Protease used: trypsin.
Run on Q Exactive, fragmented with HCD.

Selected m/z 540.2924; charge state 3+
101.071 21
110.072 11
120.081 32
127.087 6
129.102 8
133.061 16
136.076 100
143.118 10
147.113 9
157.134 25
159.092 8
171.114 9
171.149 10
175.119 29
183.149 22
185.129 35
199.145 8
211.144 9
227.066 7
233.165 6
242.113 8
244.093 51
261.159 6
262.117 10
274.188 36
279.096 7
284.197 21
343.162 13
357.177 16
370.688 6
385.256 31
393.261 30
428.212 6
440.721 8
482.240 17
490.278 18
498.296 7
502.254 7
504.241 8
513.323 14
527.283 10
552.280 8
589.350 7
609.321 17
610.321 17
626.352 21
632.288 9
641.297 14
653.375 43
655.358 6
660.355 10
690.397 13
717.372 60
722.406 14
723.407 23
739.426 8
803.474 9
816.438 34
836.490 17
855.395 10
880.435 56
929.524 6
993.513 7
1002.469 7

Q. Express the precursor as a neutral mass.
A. In daltons, 1617.855, from (m/z − 1.00728) × 3.

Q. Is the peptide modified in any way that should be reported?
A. Yes, it carries oxidation on M10.

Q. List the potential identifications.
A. LAVVDQLYGM(ox)QPIR (prob. 0.99)

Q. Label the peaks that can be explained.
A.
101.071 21 imm Q
110.072 11 ?
120.081 32 ?
127.087 6 ?
129.102 8 ?
133.061 16 ?
136.076 100 imm Y
143.118 10 AV-CO internal
147.113 9 ?
157.134 25 a2
159.092 8 ?
171.114 9 AV internal
171.149 10 VV-CO internal
175.119 29 y1
183.149 22 PI-CO internal
185.129 35 b2
199.145 8 VV internal
211.144 9 PI internal
227.066 7 ?
233.165 6 ?
242.113 8 ?
244.093 51 DQ internal
261.159 6 ?
262.117 10 ?
274.188 36 ?
279.096 7 ?
284.197 21 b3
343.162 13 VDQ internal
357.177 16 DQL internal
370.688 6 ?
385.256 31 y3
393.261 30 ?
428.212 6 ?
440.721 8 y7++
482.240 17 ?
490.278 18 ?
498.296 7 b5
502.254 7 ?
504.241 8 ?
513.323 14 ?
527.283 10 ?
552.280 8 ?
589.350 7 ?
609.321 17 b6-NH3
610.321 17 ?
626.352 21 b6
632.288 9 ?
641.297 14 ?
653.375 43 y6-CH4SO
655.358 6 ?
660.355 10 y5
690.397 13 ?
717.372 60 y6
722.406 14 b7-NH3
723.407 23 ?
739.426 8 ?
803.474 9 ?
816.438 34 y7-CH4SO
836.490 17 ?
855.395 10 ?
880.435 56 y7
929.524 6 y8-CH4SO
993.513 7 y8
1002.469 7 ?
Likely co-fragmented peptide: SGPLFNFDVHDDVR, 3+, precursor 539.93. Ions: b3 242.11, y2 274.19, y4 504.24, y5 641.30, y7 855.40, y8 1002.47